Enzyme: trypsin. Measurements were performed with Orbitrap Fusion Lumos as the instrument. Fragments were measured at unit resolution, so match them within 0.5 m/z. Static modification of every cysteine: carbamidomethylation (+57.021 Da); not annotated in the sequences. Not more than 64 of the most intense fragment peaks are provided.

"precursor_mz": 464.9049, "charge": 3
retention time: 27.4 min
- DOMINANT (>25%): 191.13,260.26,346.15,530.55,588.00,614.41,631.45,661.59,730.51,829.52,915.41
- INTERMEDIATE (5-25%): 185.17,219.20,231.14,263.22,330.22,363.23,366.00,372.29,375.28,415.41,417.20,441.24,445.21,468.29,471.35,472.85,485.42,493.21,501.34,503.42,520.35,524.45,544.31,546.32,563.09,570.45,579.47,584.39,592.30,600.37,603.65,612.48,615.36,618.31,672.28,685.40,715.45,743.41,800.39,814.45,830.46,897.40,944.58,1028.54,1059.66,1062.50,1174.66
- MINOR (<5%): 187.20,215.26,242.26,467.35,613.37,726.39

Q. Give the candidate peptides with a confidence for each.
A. AFDDDVVQKDIK
Estimated confidence: 0.99
Other possibilities: -

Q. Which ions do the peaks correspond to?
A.
191.13 a2
219.20 b2
242.26 y2-H2O
260.26 y2
366.00 y6²⁺
375.28 y3
415.41 y7²⁺
472.85 y8²⁺
485.42 y4-H2O
503.42 y4
530.55 y9²⁺
546.32 b5-H2O
588.00 y10²⁺
614.41 y5-NH3
615.36 y5-NH3 isotope
631.45 y5
661.59 y11²⁺
730.51 y6
829.52 y7
830.46 y7 isotope
944.58 y8
1059.66 y9
1174.66 y10